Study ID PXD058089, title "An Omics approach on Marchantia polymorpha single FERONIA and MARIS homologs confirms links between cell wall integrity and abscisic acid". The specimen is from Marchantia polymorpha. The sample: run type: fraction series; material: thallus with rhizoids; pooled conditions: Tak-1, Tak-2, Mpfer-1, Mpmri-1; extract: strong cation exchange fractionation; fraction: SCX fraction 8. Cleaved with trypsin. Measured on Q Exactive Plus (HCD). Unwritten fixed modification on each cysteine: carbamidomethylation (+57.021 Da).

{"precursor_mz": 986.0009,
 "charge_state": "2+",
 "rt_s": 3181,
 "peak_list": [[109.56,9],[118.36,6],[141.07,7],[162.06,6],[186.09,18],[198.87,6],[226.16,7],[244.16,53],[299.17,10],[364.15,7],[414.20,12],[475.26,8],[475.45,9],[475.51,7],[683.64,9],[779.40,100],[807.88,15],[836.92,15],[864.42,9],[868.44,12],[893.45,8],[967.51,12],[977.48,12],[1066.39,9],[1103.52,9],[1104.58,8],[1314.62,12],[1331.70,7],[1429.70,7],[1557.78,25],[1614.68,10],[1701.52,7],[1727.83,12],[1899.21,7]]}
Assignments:
  244.16 y2+ +PK
  868.44 y8+
  967.51 y9+ +V
  1104.58 y10+ +H
  1331.70 y12+ +VQ
  779.40 y14++ +PE
  836.92 y15++ +D
  893.45 y16++ +L
  186.09 b2+ +NA
  299.17 b3+ +L
  414.20 b4+ +D
  807.88 b15++
  1727.83 b16+ +L
  864.42 b16++
  226.16 y2-H2O+
  475.26 y9-H2O++
  977.48 precursor-NH3++
Call: NALDPEVQHVHSASELPK, 99%
Modified residues: none
Molecular formula: C85H135N25O29
Calculated monoisotopic mass: 1969.9858 Da
Matched intensity: 68%
Residues whose order the peaks leave open: N1-A2, P5-E6, V7-Q8, H11-E15, P17-K18